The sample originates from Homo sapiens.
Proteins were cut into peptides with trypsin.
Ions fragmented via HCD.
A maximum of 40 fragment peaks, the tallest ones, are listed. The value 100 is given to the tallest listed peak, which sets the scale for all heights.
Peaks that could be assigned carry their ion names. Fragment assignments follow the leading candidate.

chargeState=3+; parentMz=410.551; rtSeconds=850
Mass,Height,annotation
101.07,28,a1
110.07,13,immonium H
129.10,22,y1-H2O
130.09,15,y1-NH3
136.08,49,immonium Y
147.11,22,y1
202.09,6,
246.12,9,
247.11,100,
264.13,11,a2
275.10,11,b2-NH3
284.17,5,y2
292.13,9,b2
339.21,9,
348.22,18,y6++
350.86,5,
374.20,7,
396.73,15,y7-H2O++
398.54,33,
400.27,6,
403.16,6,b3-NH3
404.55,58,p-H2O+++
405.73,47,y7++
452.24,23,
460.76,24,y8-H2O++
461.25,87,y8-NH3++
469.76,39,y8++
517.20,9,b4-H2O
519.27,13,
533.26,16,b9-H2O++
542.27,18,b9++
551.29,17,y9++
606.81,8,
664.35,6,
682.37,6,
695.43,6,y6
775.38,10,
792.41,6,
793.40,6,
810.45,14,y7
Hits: {"QYQDAIRAHK": "high, 99%"}
Molecular formula: C53H84N18O16
Calculated monoisotopic mass: 1228.6313 Da
Share of listed intensity explained: 69%
Bonds covered: 6 of 9
Protein match: Coiled-coil and C2 domain-containing protein 1A (CC2D1A, Q6P1N0)
Residues: 384-393
Observed mass: 1228.631 Da
Residues whose order the peaks leave open: A5-A8